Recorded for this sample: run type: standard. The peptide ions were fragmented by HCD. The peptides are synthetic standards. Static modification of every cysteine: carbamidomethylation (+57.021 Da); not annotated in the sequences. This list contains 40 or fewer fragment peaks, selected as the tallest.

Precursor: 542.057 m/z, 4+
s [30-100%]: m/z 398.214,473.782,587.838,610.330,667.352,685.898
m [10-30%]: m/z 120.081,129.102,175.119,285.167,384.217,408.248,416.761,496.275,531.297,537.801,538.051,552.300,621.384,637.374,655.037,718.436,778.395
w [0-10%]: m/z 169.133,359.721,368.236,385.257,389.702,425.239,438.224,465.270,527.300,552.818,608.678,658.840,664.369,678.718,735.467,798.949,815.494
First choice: GGARARPEPVLDNPPPRPIR
Estimated probability: 0.99
Modifications: none
Backbone bonds with an ion: 11 of 19
Residues whose order the peaks leave open: G1-R4, A5-R6, P7-E8, P15-R17, P18-I19
Fragment matches: 175.119 (y(1)) | 385.257 (y(3)) | 735.467 (y(6)) | 368.236 (y(6)^2+) | 416.761 (y(7)^2+) | 473.782 (y(8)^2+) | 531.297 (y(9)^2+) | 587.838 (y(10)^2+) | 637.374 (y(11)^2+) | 685.898 (y(12)^2+) | 798.949 (y(14)^2+) | 608.678 (y(16)^3+) | 285.167 (b(6)^2+) | 398.214 (b(8)^2+) | 496.275 (b(10)^2+) | 552.818 (b(11)^2+) | 610.330 (b(12)^2+) | 667.352 (b(13)^2+) | 664.369 (b(19)^3+) | 621.384 (y(5)-NH3) | 718.436 (y(6)-NH3) | 359.721 (y(6)-NH3^2+) | 815.494 (y(7)-NH3) | 408.248 (y(7)-NH3^2+) | 465.270 (y(8)-NH3^2+) | 552.300 (b(6)-NH3) | 778.395 (b(8)-NH3) | 389.702 (b(8)-NH3^2+) | 438.224 (b(9)-NH3^2+) | 658.840 (b(13)-NH3^2+) | 537.801 (prec-NH3^4+) | 425.239 (int(PVLD)) | 538.051 (prec-NH3^4+ isotope)